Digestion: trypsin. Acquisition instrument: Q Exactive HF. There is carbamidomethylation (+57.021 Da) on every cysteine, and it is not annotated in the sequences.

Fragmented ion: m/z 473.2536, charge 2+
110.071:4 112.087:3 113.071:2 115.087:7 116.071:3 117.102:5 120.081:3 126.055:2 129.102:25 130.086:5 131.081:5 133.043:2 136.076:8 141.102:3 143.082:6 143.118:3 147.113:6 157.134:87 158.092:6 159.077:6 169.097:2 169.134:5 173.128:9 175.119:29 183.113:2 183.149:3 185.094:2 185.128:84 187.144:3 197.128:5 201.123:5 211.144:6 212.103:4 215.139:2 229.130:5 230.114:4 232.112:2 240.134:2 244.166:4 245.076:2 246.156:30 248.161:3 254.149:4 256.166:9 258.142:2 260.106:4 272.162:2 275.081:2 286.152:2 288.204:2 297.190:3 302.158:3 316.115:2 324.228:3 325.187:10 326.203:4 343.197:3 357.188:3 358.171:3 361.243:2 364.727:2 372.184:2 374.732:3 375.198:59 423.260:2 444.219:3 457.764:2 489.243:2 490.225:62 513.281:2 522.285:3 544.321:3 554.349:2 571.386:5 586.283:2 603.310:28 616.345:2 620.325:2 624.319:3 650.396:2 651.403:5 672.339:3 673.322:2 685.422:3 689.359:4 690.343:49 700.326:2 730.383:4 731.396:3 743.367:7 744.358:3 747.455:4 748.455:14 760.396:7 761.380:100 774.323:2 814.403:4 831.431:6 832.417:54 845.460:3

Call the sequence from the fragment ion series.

Charge 2+ and m/z 473.2536 put the neutral mass of the precursor at 944.493 Da.

Beginning at water plus a proton (19.018), read the y ions from the C-terminus:
y1 175.119: +156.101 = R
y2 246.156: +71.037 = A
y3 375.198: +129.042 = E
y4 490.225: +115.027 = a gap consistent with D
y5 603.310: +113.085 = L/I
y6 690.343: +87.033 = S
y7 761.380: +71.037 = A
y8 832.417: +71.037 = A
MH+ minus the last y ion: 113.08 = L/I

b ladder, read from the N-terminal end, beginning with a proton (1.007):
b2 185.128: +184.121 = a gap, perhaps A + L/I
b3 256.166: +71.038 = A
b4 343.197: +87.031 = S

Combined: LAASL(115.027 Da)EAR. These steps give only the mass of each gap. L is written for L/I.

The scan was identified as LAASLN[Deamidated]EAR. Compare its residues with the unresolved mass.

115.027: N[Deamidated], 115.027 by calculation
The peptide's calculated mass is 944.493 Da.

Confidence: near certain, 99%
Peak assignments: 761.380 -> y7, 157.134 -> a2, 185.128 -> b2, 490.225 -> y4, 375.198 -> y3, 832.417 -> y8, 690.343 -> y6, 246.156 -> y2, 175.119 -> y1, 603.310 -> y5, 325.187 -> b4-H2O, 256.166 -> b3, 173.128 -> internal-SL-CO, 115.087 -> internal-AA-CO, 743.367 -> y7-H2O, 158.092 -> y1-NH3, 159.077 -> internal-AS, 143.082 -> internal-AA, 131.081 -> internal-AS-CO, 201.123 -> internal-SL, 229.130 -> y2-NH3, 230.114 -> internal-AAS, 814.403 -> y8-H2O, 212.103 -> internal-AAS-H2O, 254.149 -> internal-ASL-H2O, 112.087 -> Imm-R-NH3, 744.358 -> y7-NH3, 343.197 -> b4, 357.188 -> y3-H2O, 358.171 -> y3-NH3, 302.158 -> y5++, 245.076 -> internal-N[Deamidated]E, 673.322 -> y6-NH3, 586.283 -> y5-NH3, 183.113 -> internal-SL-H2O, 316.115 -> internal-N[Deamidated]EA, 372.184 -> y7-H2O++, 272.162 -> internal-ASL